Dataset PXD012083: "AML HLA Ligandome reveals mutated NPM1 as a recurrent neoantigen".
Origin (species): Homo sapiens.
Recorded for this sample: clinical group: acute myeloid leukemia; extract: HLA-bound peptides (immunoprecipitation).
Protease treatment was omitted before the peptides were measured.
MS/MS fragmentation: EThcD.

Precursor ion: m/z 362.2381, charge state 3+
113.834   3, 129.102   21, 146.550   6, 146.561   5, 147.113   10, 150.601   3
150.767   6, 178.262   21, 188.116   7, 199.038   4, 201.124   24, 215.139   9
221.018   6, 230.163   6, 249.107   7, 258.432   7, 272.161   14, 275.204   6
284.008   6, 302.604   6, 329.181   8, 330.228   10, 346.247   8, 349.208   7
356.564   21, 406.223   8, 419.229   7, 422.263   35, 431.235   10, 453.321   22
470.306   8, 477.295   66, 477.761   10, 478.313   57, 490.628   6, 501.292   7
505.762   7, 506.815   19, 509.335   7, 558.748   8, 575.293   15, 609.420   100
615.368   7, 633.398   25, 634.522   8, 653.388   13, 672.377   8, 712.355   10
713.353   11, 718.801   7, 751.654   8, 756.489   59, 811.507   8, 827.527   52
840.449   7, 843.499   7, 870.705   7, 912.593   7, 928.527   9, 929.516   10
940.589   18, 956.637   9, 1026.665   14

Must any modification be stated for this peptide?
No, none to report.

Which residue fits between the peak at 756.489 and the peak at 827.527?
It works out to 71.038, which fits alanine (A) (residue mass 71.037).

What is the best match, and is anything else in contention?
* KLPPRFAKK: very high, 99%

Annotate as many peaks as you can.
129.102: y_1-H2O | 147.113: y_1 | 275.204: y_2 | 330.228: z_3 | 346.247: y_3 | 356.564: p-NH3 3+ | 422.263: y_7 2+ | 453.321: c_4 | 477.295: z_4 | 478.313: c_8 2+ | 609.420: c_5 | 633.398: z_5 | 756.489: c_6 | 827.527: c_7 | 940.589: z_8

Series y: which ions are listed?
y1, y2, y3 and y7.

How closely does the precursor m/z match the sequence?
m/z calculated: 362.2378. Resulting error: +0.7 ppm.

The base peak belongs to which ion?
The signal at m/z 609.420 corresponds to c_5, namely the first 5 residues (KLPPR), charge 1+.

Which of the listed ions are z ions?
z3, z4, z5 and z8.